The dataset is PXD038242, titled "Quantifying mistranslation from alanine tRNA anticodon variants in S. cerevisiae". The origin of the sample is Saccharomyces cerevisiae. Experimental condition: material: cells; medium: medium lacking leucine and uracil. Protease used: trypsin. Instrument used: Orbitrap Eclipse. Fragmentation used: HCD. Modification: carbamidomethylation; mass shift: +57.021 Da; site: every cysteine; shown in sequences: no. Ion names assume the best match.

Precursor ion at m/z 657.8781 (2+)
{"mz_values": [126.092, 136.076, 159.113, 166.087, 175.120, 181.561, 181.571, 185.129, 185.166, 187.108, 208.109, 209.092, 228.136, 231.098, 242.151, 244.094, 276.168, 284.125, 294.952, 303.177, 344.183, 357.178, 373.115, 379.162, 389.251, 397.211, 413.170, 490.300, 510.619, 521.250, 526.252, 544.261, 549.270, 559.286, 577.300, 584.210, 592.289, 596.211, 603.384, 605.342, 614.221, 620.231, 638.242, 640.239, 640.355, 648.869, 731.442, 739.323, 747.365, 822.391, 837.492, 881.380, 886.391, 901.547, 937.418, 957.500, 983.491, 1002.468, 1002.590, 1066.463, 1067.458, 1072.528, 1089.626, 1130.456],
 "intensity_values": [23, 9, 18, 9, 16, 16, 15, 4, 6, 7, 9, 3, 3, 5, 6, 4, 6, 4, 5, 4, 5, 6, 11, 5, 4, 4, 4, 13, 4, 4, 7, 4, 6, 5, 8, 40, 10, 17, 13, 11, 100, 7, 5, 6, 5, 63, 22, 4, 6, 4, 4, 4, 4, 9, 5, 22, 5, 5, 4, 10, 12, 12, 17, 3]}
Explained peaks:
175.120,y1+
276.168,y2+
389.251,y3+
490.300,y4+
603.384,y5+
731.442,y6+
901.547,y7+
1002.590,y8+
1089.626,y9+
208.109,b2-H2O+
209.092,b2-NH3+
648.869,precursor-H2O++
126.092,immonium K(ac)-NH3
Peptide: QPSTK[Acetyl]QLTITR 0.99
Chemical formula: C56H99N17O19 | Monoisotopic mass: 1313.7303 Da | Precursor mass error: +8.6 ppm | Cleavages seen: 9 of 10 | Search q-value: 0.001 | Source protein: Ubiquitin carboxyl-terminal hydrolase 4 (DOA4, P32571) | Position in protein: 791-801 | Measured neutral mass: 1313.742 Da